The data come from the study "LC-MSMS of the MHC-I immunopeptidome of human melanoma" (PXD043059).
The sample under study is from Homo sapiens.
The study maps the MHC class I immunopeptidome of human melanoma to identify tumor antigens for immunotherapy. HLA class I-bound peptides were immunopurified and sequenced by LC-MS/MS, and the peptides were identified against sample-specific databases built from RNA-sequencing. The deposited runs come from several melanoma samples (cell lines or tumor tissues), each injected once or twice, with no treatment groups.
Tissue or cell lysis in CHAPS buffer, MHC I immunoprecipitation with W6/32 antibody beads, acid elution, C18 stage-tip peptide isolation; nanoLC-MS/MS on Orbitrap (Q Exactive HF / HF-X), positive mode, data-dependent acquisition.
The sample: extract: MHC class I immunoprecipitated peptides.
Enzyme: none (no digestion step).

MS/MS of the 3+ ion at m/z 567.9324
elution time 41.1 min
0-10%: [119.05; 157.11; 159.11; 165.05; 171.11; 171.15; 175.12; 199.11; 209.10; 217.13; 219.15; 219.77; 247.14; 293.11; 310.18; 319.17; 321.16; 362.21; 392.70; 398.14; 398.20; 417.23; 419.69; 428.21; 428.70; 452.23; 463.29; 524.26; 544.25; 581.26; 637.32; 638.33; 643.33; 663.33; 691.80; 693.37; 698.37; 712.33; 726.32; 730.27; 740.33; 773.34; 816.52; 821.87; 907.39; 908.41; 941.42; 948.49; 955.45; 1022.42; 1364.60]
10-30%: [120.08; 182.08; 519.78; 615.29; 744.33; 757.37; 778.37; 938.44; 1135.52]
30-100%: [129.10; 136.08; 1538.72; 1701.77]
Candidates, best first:
- RFYGRDYEYNRY - firm, 99%
PTMs: none; Formula: C78H104N22O22; Monoisotopic mass: 1700.7696 Da; Mass error: +3.4 ppm; Share of listed intensity explained: 31%; Backbone bonds with an ion: 9 of 11; Organism: Homo sapiens; Residues the ladder does not order: F2-G4
Ion assignments: 120.08 imm F | 136.08 imm Y | 182.08 y1 | 321.16 y2-NH3 | 398.20 b6 2+ | 452.23 y3 | 524.26 b4 | 544.25 b8 2+ | 615.29 y4 | 663.33 b5-NH3 | 726.32 y5-H2O | 744.33 y5 | 773.34 y11 2+ | 778.37 b6-NH3 | 907.39 y6 | 1022.42 y7 | 1364.60 b10